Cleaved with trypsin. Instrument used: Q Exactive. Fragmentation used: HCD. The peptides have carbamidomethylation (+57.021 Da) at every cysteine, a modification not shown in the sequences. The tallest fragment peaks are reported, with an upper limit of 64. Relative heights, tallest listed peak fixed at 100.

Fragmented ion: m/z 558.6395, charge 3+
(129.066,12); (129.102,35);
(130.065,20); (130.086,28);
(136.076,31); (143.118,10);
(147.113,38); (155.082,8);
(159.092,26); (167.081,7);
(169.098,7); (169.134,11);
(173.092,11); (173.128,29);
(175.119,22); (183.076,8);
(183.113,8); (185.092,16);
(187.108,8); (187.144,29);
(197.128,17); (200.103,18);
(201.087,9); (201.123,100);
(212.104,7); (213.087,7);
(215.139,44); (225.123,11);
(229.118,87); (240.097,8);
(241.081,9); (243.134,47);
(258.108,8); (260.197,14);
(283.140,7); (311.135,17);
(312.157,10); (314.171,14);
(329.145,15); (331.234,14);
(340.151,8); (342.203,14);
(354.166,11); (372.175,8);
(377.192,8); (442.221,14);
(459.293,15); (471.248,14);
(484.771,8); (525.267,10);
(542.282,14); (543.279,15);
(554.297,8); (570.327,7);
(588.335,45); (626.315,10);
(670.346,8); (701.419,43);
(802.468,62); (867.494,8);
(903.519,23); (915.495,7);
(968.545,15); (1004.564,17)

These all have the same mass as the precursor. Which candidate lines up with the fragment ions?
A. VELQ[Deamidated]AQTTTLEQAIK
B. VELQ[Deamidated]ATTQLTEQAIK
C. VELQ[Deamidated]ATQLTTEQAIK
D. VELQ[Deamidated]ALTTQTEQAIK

VELQ[Deamidated]AQTTTLEQAIK, candidate A. In terms of matched b and y ions, the counts are 14 for A, 10 for B, 10 for C and 9 for D.

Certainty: 98%
Peak identities:
201.123 → a2
229.118 → b2
802.468 → y7
243.134 → int(EL)
588.335 → y5
215.139 → int(TL)
701.419 → y6
147.113 → y1
129.102 → y1-H2O
187.144 → int(TL-CO)
130.086 → y1-NH3
903.519 → y8
200.103 → int(AQ)
1004.564 → y9
197.128 → int(TL-H2O)
329.145 → int(Q[Deamidated]AQ)
459.293 → y4
471.248 → b4
260.197 → y2
331.234 → y3
542.282 → b5
314.171 → int(LQ[Deamidated]A)
342.203 → b3
225.123 → int(EL-H2O)
173.092 → int(Q[Deamidated]A-CO)
354.166 → int(ELQ[Deamidated]-H2O)
201.087 → int(Q[Deamidated]A)
670.346 → b6
240.097 → int(EQ-H2O)
372.175 → int(ELQ[Deamidated])
258.108 → int(EQ)
570.327 → y5-H2O